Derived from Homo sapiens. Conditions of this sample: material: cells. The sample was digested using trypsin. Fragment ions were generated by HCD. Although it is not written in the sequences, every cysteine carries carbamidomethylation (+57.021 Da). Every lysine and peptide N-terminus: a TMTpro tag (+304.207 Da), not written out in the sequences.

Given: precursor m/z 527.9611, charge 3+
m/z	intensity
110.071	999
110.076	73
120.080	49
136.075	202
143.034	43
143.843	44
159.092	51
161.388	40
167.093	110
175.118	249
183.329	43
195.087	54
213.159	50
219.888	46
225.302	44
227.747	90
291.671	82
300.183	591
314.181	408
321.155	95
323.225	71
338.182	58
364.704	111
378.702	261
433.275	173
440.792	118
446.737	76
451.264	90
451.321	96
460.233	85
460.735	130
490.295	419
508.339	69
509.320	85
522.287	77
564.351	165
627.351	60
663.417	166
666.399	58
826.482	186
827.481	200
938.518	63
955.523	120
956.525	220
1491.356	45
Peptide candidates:
* QGHEYVILYR | almost certain
Mods: only the fixed ones | Calculated mass: 1580.8636 Da | Backbone bonds with an ion: 9 of 9 | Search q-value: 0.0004 | Source protein: Autophagy-related protein 13 (ATG13, O75143)
Assignments: immonium H at 110.071; b2 at 490.295; b3²⁺ at 314.181; b4²⁺ at 378.702; y1 at 175.118; immonium Y at 136.075; y6 at 826.482; b1 at 433.275; y5 at 663.417; y4 at 564.351; y7 at 955.523; internal GH-CO at 167.093; y2-NH3 at 321.155; y3 at 451.264; b5²⁺ at 460.233; precursor-NH3³⁺ at 522.287; b3 at 627.351; y2 at 338.182; internal GH at 195.087; internal VI at 213.159